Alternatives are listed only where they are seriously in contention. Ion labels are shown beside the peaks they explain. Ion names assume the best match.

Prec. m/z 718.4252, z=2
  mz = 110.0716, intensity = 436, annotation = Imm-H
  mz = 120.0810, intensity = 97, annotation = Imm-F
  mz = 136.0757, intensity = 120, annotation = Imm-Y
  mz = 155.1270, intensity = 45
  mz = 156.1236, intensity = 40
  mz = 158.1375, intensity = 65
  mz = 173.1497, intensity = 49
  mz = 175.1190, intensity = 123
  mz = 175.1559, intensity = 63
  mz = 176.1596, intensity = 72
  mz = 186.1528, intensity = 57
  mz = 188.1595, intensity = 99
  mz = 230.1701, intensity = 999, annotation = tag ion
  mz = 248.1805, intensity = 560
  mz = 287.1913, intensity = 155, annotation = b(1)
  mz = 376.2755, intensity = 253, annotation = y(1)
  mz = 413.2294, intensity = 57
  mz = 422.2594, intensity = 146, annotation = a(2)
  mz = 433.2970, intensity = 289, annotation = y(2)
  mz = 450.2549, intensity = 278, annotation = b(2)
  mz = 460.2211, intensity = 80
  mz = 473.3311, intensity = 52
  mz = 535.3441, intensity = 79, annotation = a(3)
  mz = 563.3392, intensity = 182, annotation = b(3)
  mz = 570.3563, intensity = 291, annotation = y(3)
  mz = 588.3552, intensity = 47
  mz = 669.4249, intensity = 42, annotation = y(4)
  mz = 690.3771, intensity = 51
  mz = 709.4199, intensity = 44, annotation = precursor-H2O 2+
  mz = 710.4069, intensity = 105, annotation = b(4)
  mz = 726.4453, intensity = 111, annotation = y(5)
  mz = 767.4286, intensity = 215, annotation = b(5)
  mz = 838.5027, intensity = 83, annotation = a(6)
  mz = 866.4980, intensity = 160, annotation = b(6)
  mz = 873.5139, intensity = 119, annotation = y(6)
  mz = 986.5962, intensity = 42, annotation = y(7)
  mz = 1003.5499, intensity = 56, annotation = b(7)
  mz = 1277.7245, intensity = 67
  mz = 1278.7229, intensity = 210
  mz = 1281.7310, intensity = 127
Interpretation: (tmt)-GYIFGVHGK(tmt), 99%
Chemical formula: C63[13C]8H108N14[15N]2O15
Explained intensity: 70%
From protein: Pentraxin family member (CRP, C4T8B4)
Position in protein: 91-99
Organism: Bos taurus
Observed mass: 1434.836 Da

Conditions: The sample under study is from Bos taurus. Digestion was done with trypsin. Instrument: Q Exactive.